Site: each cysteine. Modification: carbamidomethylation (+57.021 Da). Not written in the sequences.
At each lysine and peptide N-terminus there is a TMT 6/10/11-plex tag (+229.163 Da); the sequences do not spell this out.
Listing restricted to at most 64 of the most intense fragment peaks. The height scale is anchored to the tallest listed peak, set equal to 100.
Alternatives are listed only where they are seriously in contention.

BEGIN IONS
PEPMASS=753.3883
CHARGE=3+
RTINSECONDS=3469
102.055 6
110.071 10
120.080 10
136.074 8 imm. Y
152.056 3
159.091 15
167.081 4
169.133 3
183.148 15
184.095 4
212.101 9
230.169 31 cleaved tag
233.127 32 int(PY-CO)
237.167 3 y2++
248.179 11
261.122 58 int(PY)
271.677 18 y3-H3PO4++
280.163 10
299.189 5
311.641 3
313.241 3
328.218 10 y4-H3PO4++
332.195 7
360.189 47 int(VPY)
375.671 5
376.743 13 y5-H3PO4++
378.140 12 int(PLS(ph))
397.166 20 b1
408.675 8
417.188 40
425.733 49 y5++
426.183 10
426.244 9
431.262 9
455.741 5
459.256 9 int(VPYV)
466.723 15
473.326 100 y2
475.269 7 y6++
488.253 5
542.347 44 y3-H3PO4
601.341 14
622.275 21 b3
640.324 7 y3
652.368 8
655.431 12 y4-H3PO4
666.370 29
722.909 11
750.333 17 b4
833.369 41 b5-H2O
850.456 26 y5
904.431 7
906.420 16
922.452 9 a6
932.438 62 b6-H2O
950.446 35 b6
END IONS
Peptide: S(ph)PQQTVPYVVPLS(ph)PK
Estimated confidence: secure, 99%
Other possibilities: none in contention
Molecular formula: C92[13C]8H164N20[15N]2O32P2; Monoisotopic mass: 2257.1566 Da; Intensity explained: 69%; Bonds covered: 8 of 14; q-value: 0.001; Species: Homo sapiens; Neutral mass: 2257.143 Da

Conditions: Source species: Homo sapiens. Experimental condition: strain: NCI-H1155; material: cells; health: lung cancer cell line; dose: 1 µM; time: 3 h; extract: IMAC phosphopeptide enrichment; tmt channels: DMSO vehicle, foretinib, cabozantinib (duplicates each). Cleaved with trypsin. The mass spectrometer used for acquisition was Q Exactive.